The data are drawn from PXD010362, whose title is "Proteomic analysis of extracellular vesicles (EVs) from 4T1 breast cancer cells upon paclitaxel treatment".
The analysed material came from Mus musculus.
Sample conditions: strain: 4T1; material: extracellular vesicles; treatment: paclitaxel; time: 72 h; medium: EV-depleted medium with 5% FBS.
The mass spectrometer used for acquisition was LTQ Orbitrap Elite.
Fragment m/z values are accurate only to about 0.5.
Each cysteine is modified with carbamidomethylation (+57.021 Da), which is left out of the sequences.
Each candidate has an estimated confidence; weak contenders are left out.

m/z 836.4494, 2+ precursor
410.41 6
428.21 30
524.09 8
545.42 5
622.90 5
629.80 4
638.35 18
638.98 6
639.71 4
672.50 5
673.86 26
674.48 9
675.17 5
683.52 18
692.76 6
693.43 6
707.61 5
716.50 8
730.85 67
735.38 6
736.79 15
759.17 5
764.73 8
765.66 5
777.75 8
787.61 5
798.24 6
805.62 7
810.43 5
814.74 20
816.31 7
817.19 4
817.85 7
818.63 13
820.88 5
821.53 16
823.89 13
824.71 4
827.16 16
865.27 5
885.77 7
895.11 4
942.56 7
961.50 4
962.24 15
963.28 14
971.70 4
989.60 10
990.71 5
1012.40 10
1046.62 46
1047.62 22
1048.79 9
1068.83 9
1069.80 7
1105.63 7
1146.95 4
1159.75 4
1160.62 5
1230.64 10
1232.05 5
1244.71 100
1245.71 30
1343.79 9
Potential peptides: unknown
Precursor neutral mass: 1670.884 Da